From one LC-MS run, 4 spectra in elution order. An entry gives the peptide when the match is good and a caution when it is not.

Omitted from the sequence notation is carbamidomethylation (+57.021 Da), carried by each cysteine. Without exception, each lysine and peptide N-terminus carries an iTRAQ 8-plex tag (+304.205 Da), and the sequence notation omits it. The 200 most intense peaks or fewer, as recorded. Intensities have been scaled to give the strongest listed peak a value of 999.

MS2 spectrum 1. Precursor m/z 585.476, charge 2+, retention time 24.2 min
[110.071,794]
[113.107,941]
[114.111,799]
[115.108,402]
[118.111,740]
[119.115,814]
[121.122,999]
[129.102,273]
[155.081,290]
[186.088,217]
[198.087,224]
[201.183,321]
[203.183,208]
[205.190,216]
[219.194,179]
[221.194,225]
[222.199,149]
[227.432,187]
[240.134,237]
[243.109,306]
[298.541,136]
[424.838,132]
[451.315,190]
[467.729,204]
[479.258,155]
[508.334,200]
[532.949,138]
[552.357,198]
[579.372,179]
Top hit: not identified

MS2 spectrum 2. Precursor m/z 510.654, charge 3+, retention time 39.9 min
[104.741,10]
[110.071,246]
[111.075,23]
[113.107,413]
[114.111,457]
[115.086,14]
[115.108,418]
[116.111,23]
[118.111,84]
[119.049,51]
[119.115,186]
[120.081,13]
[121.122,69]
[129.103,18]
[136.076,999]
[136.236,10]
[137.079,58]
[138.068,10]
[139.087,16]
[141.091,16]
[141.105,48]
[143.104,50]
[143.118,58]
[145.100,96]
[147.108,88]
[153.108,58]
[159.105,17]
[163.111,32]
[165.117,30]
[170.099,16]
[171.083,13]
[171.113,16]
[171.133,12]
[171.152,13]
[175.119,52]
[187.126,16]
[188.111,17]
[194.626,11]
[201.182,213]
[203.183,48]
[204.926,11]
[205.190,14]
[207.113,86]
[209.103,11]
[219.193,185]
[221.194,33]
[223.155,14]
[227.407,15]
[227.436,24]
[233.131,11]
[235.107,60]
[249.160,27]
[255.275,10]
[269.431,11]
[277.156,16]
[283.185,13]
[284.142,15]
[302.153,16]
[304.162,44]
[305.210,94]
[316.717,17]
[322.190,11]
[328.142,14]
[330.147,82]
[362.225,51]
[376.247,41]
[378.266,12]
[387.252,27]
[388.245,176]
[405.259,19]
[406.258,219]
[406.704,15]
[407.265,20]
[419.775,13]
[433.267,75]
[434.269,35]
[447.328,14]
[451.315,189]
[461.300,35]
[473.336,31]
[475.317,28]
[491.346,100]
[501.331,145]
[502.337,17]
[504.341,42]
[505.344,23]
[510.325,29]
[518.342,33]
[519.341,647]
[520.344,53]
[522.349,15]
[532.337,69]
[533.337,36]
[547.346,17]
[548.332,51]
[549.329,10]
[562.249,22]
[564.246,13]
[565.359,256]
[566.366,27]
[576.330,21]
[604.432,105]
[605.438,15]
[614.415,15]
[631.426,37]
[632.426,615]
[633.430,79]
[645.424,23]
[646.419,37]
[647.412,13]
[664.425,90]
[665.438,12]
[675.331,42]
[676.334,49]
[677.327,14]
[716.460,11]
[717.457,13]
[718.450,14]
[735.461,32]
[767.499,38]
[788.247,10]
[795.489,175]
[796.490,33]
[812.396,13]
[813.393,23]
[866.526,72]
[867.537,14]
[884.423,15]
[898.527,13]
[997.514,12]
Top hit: LTLSVFNK (0.30) or LTLSFVNK (0.25)
Two adjacent residues could be the other way round.
Interpreted peaks (top candidate): 113.107 tag reporter, 114.111 tag reporter, 115.108 tag reporter, 116.111 tag reporter, 118.111 tag reporter, 119.115 tag reporter, 121.122 tag reporter, 283.185 y2++, 305.210 intact tag, 451.315 y1, 491.346 a2, 501.331 b2-H2O, 502.337 b2-H2O iso1, 519.341 b2, 520.344 b2 iso1, 547.346 y2-H2O, 548.332 y2-NH3, 565.359 y2, 566.366 y2 iso1, 604.432 a3, 605.438 a3 iso1, 614.415 b3-H2O, 632.426 b3, 633.430 b3 iso1, 898.527 y5
Likely interfering peptide: AGVLAHLEEER, charge 3, m/z 509.95; its peaks: 175.119 y1, 304.162 y2, 433.267 b2, 532.337 b3, 645.424 b4, 675.331 y5, 716.460 b5

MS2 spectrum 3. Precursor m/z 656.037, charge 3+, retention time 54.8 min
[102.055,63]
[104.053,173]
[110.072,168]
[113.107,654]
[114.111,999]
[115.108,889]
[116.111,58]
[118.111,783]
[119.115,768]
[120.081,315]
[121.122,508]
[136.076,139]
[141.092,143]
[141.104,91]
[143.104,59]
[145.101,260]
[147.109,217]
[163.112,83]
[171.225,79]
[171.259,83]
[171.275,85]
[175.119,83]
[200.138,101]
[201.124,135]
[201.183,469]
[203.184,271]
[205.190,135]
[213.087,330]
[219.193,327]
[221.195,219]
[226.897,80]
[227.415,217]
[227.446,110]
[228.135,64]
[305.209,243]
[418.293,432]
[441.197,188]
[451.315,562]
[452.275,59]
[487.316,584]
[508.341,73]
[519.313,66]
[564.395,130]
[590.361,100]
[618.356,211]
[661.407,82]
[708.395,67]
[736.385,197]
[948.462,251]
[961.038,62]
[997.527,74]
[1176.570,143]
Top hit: unassigned

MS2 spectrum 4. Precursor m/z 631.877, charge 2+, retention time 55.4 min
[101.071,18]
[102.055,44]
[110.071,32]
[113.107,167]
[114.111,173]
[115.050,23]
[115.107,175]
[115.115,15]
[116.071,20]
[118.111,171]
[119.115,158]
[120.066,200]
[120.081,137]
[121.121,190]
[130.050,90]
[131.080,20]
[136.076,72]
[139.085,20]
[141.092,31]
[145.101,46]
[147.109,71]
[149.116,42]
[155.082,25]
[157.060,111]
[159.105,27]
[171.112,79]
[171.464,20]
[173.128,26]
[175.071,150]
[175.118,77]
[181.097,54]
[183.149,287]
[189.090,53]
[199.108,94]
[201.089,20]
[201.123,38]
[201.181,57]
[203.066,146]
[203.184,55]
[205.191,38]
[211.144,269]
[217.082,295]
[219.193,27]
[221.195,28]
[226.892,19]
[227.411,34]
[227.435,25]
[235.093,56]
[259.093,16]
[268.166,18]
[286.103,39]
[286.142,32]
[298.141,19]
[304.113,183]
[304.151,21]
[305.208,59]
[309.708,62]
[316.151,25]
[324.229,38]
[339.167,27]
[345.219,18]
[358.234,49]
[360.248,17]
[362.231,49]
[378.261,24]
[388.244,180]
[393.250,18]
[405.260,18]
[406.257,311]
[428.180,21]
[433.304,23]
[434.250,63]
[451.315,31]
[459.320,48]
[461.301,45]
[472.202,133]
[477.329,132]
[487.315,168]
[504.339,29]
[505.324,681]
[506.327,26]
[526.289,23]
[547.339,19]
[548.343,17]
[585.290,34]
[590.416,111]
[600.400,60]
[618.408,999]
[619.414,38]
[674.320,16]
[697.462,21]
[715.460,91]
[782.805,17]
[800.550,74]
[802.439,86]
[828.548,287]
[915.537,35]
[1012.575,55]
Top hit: TVLPLISDT (0.65)
Interpreted peaks: 102.055 y1-H2O, 113.107 tag reporter, 114.111 tag reporter, 115.107 tag reporter, 115.115 tag reporter, 118.111 tag reporter, 119.115 tag reporter, 121.121 tag reporter, 173.128 internal-IS-CO, 175.071 internal-SD-CO, 183.149 internal-LP-CO, 201.123 internal-IS, 203.066 internal-SD, 211.144 internal-LP, 217.082 y2-H2O, 235.093 y2, 304.113 y3-H2O, 305.208 intact tag, 378.261 a1, 406.257 b1, 477.329 a2, 487.315 b2-H2O, 505.324 b2, 506.327 b2 iso1, 590.416 a3, 600.400 b3-H2O, 618.408 b3, 619.414 b3 iso1, 715.460 b4, 800.550 a5, 828.548 b5

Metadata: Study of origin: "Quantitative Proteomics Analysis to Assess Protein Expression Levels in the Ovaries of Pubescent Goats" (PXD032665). Sampled organism(s): Capra hircus. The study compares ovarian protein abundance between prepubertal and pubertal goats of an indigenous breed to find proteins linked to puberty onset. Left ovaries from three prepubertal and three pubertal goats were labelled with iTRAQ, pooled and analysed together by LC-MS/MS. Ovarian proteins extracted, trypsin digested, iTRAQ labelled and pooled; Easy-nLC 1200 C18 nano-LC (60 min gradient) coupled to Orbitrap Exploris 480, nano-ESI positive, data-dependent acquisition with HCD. The sample: strain: Anhui white goat; material: ovary; itraq mix: prepubertal and pubertal ovaries. The protease here was trypsin.